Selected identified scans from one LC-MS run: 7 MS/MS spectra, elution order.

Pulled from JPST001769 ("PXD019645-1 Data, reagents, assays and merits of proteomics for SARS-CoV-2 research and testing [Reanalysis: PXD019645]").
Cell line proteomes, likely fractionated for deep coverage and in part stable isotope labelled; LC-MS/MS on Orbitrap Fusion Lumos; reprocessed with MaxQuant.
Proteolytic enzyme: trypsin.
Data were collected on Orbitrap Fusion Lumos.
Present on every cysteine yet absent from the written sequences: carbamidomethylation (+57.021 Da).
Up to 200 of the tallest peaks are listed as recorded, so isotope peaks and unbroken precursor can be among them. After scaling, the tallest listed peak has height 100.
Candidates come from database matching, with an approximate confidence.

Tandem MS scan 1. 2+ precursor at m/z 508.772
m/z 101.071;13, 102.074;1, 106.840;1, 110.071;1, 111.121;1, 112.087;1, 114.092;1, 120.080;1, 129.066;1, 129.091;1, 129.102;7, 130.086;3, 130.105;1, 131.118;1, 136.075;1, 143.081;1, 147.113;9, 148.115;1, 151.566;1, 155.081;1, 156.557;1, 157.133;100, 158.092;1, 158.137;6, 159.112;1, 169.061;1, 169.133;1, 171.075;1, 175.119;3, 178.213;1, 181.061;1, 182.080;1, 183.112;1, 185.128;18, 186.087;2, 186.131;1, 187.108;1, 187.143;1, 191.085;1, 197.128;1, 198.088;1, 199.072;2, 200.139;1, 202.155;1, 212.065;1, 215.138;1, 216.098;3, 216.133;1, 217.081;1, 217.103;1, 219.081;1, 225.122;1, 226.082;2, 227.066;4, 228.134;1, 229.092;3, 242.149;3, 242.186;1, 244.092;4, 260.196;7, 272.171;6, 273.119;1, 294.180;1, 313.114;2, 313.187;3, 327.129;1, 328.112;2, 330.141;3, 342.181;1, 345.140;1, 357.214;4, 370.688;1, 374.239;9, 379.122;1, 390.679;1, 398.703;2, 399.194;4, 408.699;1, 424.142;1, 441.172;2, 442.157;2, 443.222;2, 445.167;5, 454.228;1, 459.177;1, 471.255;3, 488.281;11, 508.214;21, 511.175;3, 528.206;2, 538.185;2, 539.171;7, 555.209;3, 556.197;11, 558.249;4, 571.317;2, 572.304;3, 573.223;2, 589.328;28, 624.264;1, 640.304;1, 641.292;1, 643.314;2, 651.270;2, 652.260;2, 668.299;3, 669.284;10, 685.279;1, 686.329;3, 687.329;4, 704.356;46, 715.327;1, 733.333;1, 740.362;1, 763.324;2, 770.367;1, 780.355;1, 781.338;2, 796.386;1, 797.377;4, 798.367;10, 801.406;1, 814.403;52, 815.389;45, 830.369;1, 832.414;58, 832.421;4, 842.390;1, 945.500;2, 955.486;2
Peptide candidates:
1. AIQDTNNLK - confident, 99%
Explained intensity: 73% | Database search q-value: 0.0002
Annotated peaks: 101.071 = Imm-Q, 102.074 = Imm-Q isotope, 129.102 = y1-H2O, 130.086 = y1-NH3, 130.105 = y1-H2O isotope, 147.113 = y1, 148.115 = y1 isotope, 157.133 = a2, 158.137 = a2 isotope, 185.128 = b2, 186.131 = b2 isotope, 198.088 = internal TN-H2O, 199.072 = internal DT-H2O, 200.139 = internal NL-CO, 216.098 = internal TN, 217.081 = internal DT, 217.103 = internal TN isotope, 228.134 = internal NL, 229.092 = internal NN, 242.149 = internal IQ, 242.186 = y2-H2O, 244.092 = internal QD, 260.196 = y2, 313.187 = b3, 327.129 = internal QDT-H2O, 330.141 = internal TNN, 345.140 = internal QDT, 357.214 = y3-NH3, 374.239 = y3, 443.222 = internal TNNL, 445.167 = internal DTNN, 471.255 = y4-NH3, 488.281 = y4, 571.317 = y5-H2O, 572.304 = y5-NH3, 589.328 = y5, 687.329 = y6-NH3, 704.356 = y6, 814.403 = y7-H2O, 815.389 = y7-NH3, 832.414 = y7, 945.500 = y8

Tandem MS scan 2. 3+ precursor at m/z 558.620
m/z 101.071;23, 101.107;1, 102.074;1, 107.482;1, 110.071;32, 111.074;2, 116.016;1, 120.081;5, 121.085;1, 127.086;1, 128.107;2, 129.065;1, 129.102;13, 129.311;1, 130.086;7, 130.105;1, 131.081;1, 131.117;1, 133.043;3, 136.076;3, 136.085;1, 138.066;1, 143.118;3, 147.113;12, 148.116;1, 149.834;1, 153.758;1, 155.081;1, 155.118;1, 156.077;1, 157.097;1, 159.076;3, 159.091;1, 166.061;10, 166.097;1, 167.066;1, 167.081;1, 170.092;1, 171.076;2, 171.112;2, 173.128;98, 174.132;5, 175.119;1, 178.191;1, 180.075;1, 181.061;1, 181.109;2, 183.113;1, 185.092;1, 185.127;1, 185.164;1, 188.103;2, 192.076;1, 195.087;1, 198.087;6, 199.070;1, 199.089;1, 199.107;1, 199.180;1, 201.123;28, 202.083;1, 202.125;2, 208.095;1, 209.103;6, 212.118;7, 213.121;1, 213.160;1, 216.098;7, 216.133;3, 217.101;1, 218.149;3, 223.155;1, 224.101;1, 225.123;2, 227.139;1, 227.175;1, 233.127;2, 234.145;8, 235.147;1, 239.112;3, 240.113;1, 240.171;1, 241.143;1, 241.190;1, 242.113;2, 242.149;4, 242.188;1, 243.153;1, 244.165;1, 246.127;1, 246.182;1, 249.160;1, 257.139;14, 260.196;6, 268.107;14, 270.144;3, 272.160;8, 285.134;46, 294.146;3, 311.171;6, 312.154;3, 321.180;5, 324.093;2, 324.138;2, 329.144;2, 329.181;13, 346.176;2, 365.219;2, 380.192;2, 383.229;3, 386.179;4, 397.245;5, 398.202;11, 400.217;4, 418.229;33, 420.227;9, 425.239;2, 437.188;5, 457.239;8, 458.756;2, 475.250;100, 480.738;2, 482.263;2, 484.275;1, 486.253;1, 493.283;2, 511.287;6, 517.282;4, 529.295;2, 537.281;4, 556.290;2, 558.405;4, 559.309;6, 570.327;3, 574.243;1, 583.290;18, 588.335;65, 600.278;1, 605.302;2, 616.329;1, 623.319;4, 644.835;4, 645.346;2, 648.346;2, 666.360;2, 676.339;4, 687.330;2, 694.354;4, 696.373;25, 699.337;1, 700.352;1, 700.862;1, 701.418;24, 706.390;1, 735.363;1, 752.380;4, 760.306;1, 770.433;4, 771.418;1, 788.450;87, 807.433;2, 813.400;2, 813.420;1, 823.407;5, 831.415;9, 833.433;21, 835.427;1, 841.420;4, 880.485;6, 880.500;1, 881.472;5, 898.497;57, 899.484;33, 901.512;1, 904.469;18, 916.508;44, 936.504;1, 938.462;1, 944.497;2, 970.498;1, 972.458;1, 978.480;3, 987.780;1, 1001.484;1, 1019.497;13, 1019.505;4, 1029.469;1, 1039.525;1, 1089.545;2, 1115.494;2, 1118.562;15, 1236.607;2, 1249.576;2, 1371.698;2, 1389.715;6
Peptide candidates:
1. FHTGLVDAHLYCLK - confident, 99%
Explained intensity: 25% | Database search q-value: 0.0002
Annotated peaks: 101.107 = Imm-K, 110.071 = Imm-H, 111.074 = Imm-H isotope, 120.081 = Imm-F, 121.085 = Imm-F isotope, 129.102 = y1-H2O, 130.086 = y1-NH3, 130.105 = y1-H2O isotope, 133.043 = Imm-C(cam), 136.076 = Imm-Y, 147.113 = y1, 148.116 = y1 isotope, 242.188 = y2-H2O, 257.139 = a2, 260.196 = y2, 272.160 = internal TGL, 285.134 = b2, 386.179 = b3, 420.227 = y3, 437.188 = internal LYC, 480.738 = b9-H2O++, 537.281 = b10-H2O++, 556.290 = b5, 574.243 = internal HLYC, 583.290 = y4, 616.329 = y10++, 644.835 = y11++, 696.373 = y5, 813.420 = a8, 823.407 = b8-H2O, 833.433 = y6, 841.420 = b8, 904.469 = y7, 978.480 = b9, 1001.484 = y8-H2O, 1019.497 = y8, 1118.562 = y9, 1236.607 = b11-H2O, 1371.698 = y12-H2O, 1389.715 = y12

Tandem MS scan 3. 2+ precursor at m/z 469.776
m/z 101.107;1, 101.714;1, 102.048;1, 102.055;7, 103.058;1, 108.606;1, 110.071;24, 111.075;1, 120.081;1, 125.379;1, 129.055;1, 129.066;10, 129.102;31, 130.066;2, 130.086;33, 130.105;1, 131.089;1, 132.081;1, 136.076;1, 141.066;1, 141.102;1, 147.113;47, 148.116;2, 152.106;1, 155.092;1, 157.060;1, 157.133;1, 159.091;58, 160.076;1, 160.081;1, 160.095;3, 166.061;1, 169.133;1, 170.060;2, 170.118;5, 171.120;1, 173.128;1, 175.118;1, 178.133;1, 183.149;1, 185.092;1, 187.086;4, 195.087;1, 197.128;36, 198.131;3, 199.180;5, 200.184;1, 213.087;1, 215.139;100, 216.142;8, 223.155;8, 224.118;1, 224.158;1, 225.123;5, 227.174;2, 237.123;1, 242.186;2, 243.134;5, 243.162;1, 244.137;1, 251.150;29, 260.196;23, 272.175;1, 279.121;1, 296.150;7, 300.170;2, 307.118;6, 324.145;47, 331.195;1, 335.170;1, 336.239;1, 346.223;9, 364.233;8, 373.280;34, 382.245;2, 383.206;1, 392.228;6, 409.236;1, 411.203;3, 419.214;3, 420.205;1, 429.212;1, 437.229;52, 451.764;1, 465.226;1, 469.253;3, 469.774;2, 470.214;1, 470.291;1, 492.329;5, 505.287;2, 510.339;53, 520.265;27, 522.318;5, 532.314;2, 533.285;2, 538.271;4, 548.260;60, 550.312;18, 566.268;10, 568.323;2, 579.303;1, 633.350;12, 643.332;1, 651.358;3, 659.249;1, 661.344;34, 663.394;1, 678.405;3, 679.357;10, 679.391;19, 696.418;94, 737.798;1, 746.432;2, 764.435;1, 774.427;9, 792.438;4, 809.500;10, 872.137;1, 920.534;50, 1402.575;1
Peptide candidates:
1. EIWHLLK - confident, 99%
Explained intensity: 79% | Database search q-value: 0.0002
Annotated peaks: 101.107 = Imm-K, 102.055 = a1, 103.058 = a1 isotope, 110.071 = Imm-H, 111.075 = Imm-H isotope, 129.102 = y1-H2O, 130.086 = y1-NH3, 130.105 = y1-H2O isotope, 131.089 = y1-NH3 isotope, 147.113 = y1, 148.116 = y1 isotope, 159.091 = Imm-W, 160.095 = Imm-W isotope, 199.180 = internal LL-CO, 200.184 = internal LL-CO isotope, 215.139 = a2, 216.142 = a2 isotope, 223.155 = internal HL-CO, 224.158 = internal HL-CO isotope, 225.123 = b2-H2O, 227.174 = internal LL, 242.186 = y2-H2O, 243.134 = b2, 244.137 = b2 isotope, 251.150 = internal HL, 260.196 = y2, 272.175 = internal IW-CO, 296.150 = internal WH-CO, 300.170 = internal IW, 324.145 = internal WH, 364.233 = internal HLL, 373.280 = y3, 411.203 = b3-H2O, 429.212 = b3, 437.229 = internal IWH, 469.774 = parent++, 492.329 = y4-H2O, 510.339 = y4, 548.260 = b4-H2O, 550.312 = internal IWHL, 566.268 = b4, 651.358 = a5, 661.344 = b5-H2O, 679.357 = b5, 679.391 = y5-NH3, 696.418 = y5, 774.427 = b6-H2O, 792.438 = b6, 809.500 = y6

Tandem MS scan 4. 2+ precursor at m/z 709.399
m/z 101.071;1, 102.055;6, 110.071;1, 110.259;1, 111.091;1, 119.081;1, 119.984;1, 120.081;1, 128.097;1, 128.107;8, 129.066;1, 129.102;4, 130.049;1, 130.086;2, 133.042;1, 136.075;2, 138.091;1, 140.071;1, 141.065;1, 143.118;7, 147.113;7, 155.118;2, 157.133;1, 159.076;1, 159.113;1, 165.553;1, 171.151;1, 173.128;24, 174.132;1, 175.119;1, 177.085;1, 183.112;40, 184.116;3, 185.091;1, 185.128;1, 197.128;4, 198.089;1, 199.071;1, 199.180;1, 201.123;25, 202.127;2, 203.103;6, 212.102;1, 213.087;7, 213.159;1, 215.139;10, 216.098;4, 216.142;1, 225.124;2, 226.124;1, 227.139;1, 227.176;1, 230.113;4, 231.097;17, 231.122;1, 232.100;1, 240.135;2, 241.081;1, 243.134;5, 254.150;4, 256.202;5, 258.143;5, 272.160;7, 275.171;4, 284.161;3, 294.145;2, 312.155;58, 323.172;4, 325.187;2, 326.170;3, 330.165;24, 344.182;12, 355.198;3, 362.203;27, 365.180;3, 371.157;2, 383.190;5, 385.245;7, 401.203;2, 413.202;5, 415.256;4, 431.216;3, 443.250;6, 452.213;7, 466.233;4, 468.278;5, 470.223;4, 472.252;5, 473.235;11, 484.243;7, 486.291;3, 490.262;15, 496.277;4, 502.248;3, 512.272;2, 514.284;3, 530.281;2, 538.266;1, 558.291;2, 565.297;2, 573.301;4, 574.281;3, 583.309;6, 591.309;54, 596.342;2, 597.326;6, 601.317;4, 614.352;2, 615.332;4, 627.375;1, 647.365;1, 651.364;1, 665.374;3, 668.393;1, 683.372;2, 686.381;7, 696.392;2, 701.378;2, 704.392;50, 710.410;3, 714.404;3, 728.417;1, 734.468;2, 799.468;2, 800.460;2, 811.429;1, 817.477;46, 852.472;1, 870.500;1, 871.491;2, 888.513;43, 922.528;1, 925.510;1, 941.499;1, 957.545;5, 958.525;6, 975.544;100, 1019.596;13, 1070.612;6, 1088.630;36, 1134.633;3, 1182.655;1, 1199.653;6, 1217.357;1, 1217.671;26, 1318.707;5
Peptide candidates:
1. VTELSALLTQSQK - confident, 99%
Explained intensity: 81% | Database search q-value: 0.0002
Annotated peaks: 101.071 = Imm-Q, 102.055 = Imm-E, 129.102 = y1-H2O, 130.086 = y1-NH3, 141.065 = internal SA-H2O, 147.113 = y1, 157.133 = internal AL-CO, 159.076 = internal SA, 173.128 = a2, 174.132 = a2 isotope, 183.112 = b2-H2O, 184.116 = b2-H2O isotope, 185.128 = internal AL, 197.128 = internal LT-H2O, 198.089 = internal QS-H2O, 199.180 = internal LL-CO, 201.123 = b2, 202.127 = b2 isotope, 203.103 = internal TE-CO, 212.102 = internal TQ-H2O, 213.087 = internal TE-H2O, 215.139 = internal LT, 216.098 = internal QS, 216.142 = internal LT isotope, 225.124 = internal EL-H2O, 227.176 = internal LL, 230.113 = internal TQ, 231.097 = internal TE, 232.100 = internal TE isotope, 243.134 = internal EL, 254.150 = internal LSA-H2O, 258.143 = y2-NH3, 272.160 = internal LSA, 275.171 = y2, 312.155 = b3-H2O, 330.165 = b3, 344.182 = y6-NH3++, 362.203 = y3, 385.245 = internal LSAL, 401.203 = internal ELSA, 415.256 = a4, 431.216 = internal TELS, 443.250 = b4, 472.252 = y4-H2O, 473.235 = y4-NH3, 490.262 = y4, 512.272 = b5-H2O, 530.281 = b5, 573.301 = y5-H2O, 574.281 = y5-NH3, 583.309 = b6-H2O, 591.309 = y5, 601.317 = b6, 686.381 = y6-H2O, 696.392 = b7-H2O, 704.392 = y6, 714.404 = b7, 799.468 = y7-H2O, 817.477 = y7, 870.500 = y8-H2O, 871.491 = y8-NH3, 888.513 = y8, 958.525 = y9-NH3, 975.544 = y9, 1070.612 = y10-H2O, 1088.630 = y10, 1199.653 = y11-H2O, 1217.671 = y11, 1318.707 = y12

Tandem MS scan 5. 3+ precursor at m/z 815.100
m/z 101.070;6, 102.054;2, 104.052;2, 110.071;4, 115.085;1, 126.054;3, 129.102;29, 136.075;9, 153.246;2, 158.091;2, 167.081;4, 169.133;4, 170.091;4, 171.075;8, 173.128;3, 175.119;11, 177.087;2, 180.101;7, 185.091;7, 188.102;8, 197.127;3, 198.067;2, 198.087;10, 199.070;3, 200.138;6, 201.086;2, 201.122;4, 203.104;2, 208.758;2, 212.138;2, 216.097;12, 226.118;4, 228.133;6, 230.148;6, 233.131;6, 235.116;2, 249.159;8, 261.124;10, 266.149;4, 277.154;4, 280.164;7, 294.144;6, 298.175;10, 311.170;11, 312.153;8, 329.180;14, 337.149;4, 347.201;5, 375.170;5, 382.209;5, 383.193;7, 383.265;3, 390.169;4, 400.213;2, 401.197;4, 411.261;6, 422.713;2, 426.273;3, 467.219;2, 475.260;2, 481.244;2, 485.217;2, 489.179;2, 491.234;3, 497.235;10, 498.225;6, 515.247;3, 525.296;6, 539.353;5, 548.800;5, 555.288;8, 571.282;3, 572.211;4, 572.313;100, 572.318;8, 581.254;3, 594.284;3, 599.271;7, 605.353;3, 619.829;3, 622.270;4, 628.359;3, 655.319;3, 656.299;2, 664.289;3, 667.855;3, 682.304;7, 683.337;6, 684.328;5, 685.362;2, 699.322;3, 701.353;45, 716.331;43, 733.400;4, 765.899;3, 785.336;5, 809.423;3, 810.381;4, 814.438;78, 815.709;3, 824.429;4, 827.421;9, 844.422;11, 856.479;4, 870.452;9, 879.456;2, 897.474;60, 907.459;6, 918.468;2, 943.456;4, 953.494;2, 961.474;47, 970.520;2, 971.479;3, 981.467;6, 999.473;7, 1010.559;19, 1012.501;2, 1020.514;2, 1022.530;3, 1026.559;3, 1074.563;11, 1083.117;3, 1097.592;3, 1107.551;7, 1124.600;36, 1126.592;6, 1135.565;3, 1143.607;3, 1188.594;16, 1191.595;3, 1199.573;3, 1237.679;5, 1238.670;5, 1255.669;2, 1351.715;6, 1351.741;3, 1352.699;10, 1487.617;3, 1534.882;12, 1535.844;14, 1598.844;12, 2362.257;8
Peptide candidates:
1. QSLADTTKPSLINIM(+15.99)IEPQATR - confident, 99%
Explained intensity: 60% | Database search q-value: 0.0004
Annotated peaks: 101.070 = a1, 102.054 = Imm-E, 104.052 = Imm-M, 158.091 = y1-NH3, 167.081 = internal PS-H2O, 173.128 = internal SL-CO, 175.119 = y1, 185.091 = internal PS, 188.102 = a2, 198.087 = b2-H2O, 199.070 = b2-NH3, 200.138 = internal IN-CO, 201.122 = internal SL, 203.104 = internal TT, 212.138 = internal TK-H2O, 216.097 = b2, 226.118 = internal PQ, 228.133 = internal IN, 230.148 = internal TK, 233.131 = internal IM(+15.99)-CO, 261.124 = internal IM(+15.99), 280.164 = internal PSL-H2O, 298.175 = internal PSL, 311.170 = b3-H2O, 312.153 = b3-NH3, 329.180 = b3, 347.201 = y3, 375.170 = internal NIM(+15.99), 382.209 = b4-H2O, 383.193 = b4-NH3, 390.169 = internal M(+15.99)IE, 400.213 = b4, 411.261 = internal PSLI, 426.273 = internal KPSL, 475.260 = y4, 481.244 = y8++, 497.235 = b5-H2O, 498.225 = b5-NH3, 515.247 = b5, 555.288 = y5-NH3, 572.313 = y5, 599.271 = b6-NH3, 619.829 = b12-NH3++, 628.359 = b12++, 683.337 = y6-H2O, 684.328 = y6-NH3, 685.362 = b13++, 699.322 = b7-H2O, 701.353 = y6, 733.400 = b14-NH3++, 809.423 = parent-NH3+++, 827.421 = b8-H2O, 897.474 = y8-CH4SO, 943.456 = y8-H2O, 961.474 = y8, 1010.559 = y9-CH4SO, 1012.501 = b10-NH3, 1022.530 = y18++, 1074.563 = y9, 1124.600 = b11-H2O, 1126.592 = b21-NH3++, 1188.594 = y10, 1237.679 = b12-H2O, 1238.670 = b12-NH3, 1255.669 = b12, 1351.715 = b13-H2O, 1352.699 = b13-NH3, 1598.844 = y14

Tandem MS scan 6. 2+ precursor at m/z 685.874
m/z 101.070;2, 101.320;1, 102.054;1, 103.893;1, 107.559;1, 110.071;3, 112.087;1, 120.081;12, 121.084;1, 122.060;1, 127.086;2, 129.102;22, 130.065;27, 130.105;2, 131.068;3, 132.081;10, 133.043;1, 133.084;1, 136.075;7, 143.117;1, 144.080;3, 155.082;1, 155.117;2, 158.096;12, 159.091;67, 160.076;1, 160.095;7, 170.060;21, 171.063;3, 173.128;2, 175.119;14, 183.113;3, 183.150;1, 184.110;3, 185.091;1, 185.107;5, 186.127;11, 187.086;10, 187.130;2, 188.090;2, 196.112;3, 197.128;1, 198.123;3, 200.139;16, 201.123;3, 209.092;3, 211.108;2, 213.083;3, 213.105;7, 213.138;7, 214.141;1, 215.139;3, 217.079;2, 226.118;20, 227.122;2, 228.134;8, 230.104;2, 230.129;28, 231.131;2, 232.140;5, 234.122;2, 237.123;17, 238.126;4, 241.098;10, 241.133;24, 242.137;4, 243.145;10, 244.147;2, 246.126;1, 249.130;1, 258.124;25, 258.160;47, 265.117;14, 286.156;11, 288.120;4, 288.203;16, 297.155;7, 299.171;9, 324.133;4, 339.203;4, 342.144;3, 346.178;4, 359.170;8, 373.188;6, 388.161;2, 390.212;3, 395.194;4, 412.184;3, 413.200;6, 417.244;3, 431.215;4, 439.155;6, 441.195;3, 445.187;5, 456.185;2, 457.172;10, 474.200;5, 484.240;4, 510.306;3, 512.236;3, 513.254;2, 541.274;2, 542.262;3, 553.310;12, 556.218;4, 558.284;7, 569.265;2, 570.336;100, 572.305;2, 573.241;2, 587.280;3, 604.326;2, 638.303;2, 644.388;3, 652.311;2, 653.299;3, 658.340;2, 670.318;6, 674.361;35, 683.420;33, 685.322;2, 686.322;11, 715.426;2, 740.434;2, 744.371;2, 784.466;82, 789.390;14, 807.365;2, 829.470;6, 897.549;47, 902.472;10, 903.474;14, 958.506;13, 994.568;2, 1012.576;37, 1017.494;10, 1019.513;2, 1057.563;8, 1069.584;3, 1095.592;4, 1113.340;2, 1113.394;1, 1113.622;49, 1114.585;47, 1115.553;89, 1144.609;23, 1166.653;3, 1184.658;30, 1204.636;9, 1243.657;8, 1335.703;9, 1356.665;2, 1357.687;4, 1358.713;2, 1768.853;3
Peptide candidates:
1. WATDLTLPQLGR - confident, 99%
Explained intensity: 42% | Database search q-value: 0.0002
Annotated peaks: 101.070 = Imm-Q, 112.087 = Imm-R-NH3, 159.091 = Imm-W, 160.095 = Imm-W isotope, 175.119 = y1, 197.128 = internal LT-H2O, 198.123 = internal PQ-CO, 215.139 = internal LT, 217.079 = internal TD, 226.118 = internal PQ, 227.122 = internal PQ isotope, 230.129 = a2, 231.131 = a2 isotope, 232.140 = y2, 258.124 = b2, 288.120 = internal ATD, 299.171 = internal QLG, 339.203 = internal LPQ, 359.170 = b3, 431.215 = internal TDLT, 456.185 = b4-H2O, 474.200 = b4, 553.310 = y5-NH3, 569.265 = b5-H2O, 570.336 = y5, 587.280 = b5, 670.318 = b6-H2O, 683.420 = y6, 784.466 = y7, 897.549 = y8, 994.568 = y9-H2O, 1012.576 = y9, 1113.622 = y10, 1166.653 = y11-H2O, 1184.658 = y11

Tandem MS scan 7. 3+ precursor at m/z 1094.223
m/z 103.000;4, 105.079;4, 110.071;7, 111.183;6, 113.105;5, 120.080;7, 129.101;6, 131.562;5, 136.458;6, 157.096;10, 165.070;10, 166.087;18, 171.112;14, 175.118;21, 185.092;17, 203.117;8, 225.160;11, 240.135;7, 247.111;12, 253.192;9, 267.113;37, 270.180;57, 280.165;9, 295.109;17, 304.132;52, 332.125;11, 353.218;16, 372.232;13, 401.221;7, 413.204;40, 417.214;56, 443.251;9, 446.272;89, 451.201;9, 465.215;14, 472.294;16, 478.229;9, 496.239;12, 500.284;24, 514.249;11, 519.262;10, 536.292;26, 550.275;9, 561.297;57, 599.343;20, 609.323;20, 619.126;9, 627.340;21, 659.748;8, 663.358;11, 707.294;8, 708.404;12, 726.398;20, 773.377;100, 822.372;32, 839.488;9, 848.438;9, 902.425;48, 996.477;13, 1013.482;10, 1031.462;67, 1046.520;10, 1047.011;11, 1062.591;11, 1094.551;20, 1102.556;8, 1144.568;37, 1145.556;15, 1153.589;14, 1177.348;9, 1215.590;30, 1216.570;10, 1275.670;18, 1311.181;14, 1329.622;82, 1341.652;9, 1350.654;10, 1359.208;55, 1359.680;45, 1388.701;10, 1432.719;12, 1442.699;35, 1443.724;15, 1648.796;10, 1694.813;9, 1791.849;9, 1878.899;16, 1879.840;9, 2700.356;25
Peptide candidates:
1. LGVM(+15.99)FPSLDTLVLANNHLNAIEEPDDSLAR - confident, 99%
Explained intensity: 59% | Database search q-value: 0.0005
Annotated peaks: 110.071 = Imm-H, 120.080 = Imm-F, 129.101 = internal GV-CO, 157.096 = internal GV, 171.112 = b2, 175.118 = y1, 185.092 = internal PS, 247.111 = internal VM(+15.99), 267.113 = internal M(+15.99)F-CO, 270.180 = b3, 295.109 = internal M(+15.99)F, 304.132 = internal GVM(+15.99), 353.218 = b4-CH4SO, 413.204 = internal PSLD, 417.214 = b4, 443.251 = internal LDTL, 446.272 = y4, 451.201 = internal GVM(+15.99)F, 500.284 = b5-CH4SO, 514.249 = internal PSLDT, 561.297 = y5, 773.377 = y7, 902.425 = y8, 996.477 = y18++, 1031.462 = y9, 1102.556 = y20++, 1144.568 = y21-NH3++, 1215.590 = y11, 1329.622 = y12, 1350.654 = y25-NH3++, 1432.719 = y26++, 1442.699 = y13, 1878.899 = y17, 2700.356 = y25-NH3